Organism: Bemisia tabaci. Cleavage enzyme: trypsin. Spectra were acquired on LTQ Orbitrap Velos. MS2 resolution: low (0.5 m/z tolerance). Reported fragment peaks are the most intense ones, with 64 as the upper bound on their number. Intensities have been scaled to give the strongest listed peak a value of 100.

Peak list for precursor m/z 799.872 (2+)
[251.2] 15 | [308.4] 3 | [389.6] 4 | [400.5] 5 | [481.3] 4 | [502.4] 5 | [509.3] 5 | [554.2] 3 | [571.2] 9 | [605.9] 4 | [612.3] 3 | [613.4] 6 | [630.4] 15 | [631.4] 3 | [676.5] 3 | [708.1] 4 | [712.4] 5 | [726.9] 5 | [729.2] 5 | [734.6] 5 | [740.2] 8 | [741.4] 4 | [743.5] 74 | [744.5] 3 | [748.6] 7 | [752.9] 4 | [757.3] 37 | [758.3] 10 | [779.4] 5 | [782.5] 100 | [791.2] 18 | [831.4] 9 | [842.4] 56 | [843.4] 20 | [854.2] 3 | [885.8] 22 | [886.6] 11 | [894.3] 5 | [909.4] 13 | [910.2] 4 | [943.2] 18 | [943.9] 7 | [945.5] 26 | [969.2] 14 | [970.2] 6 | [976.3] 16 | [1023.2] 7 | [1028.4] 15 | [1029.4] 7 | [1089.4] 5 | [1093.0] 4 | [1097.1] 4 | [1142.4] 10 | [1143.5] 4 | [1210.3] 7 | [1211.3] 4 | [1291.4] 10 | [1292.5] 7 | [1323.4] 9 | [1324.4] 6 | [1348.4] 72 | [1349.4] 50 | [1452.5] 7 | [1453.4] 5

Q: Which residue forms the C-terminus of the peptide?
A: K, that is, lysine.

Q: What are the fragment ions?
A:
y4	502.4
y5 +Q	630.4
y7 +PD	842.4
y8 +W	1028.4
y9 +N	1142.4
y10 +C(mmts)	1291.4
y11 +G	1348.4
y12²⁺ +H	743.5
b2 +IH	251.2
b5 +GC(mmts)N	571.2
b6 +W	757.3
b7 +P	854.2
b8 +D	969.2
b9 +Q	1097.1
b10 +L	1210.3
b11 +L	1323.4
b12 +E	1452.5
y5-H2O	612.3
y5-NH3	613.4
b5-NH3	554.2
b6-NH3	740.2
a6	729.2
y5 isotope	631.4
b6-NH3 isotope	741.4
b6 isotope	758.3
y7 isotope	843.4
b8 isotope	970.2
y8 isotope	1029.4
y9 isotope	1143.5
b10 isotope	1211.3
y10 isotope	1292.5
b11 isotope	1324.4
y11 isotope	1349.4
b12 isotope	1453.4

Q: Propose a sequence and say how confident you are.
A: IHGC(mmts)NWPDQLLEK (90%)

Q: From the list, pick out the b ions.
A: b2, b5, b6, b7, b8, b9, b10, b11 and b12.